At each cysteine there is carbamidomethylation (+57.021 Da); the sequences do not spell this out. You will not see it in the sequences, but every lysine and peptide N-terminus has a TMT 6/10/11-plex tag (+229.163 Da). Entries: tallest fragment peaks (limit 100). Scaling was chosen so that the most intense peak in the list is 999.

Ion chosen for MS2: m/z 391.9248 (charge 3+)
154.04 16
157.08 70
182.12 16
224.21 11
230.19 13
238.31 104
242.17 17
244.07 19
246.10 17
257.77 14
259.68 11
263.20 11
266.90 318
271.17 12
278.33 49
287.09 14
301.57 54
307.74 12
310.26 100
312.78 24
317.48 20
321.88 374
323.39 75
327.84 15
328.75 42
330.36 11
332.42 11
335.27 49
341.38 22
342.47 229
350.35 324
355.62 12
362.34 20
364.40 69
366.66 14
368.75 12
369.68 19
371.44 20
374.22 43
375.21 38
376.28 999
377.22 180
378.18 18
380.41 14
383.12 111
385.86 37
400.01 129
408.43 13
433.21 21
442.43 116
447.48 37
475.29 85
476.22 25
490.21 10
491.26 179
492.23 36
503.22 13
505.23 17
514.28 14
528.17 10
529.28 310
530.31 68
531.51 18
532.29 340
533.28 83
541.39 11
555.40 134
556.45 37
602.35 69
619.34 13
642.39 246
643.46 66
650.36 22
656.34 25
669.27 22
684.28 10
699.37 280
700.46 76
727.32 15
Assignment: GEIIGVK
How sure: 65%
Precursor neutral mass: 1172.753 Da
Peak assignments:
376.28  y1
321.88  b4 2+
532.29  y3
350.35  b5 2+
266.90  y3 2+
529.28  b3
699.37  b5
642.39  b4
377.22  y1 isotope
400.01  b6 2+
238.31  y2 2+
475.29  y2
533.28  y3 isotope
700.46  b5 isotope
323.39  y4 2+
530.31  b3 isotope
643.46  b4 isotope
476.22  y2 isotope

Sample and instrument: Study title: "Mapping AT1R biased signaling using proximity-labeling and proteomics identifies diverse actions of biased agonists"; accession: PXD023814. The sample was taken from Homo sapiens. Conditions of this sample: material: cells (streptavidin-enriched proximity-labeled proteins); genotype: doxycycline-inducible AT1R-APEX overexpression; extract: biotin-streptavidin enrichment; method: TMT multiplexed labeling, Orbitrap. Digestion of the proteins employed trypsin. Fragmented by CID. The fragment scans are low resolution (about ±0.5 m/z).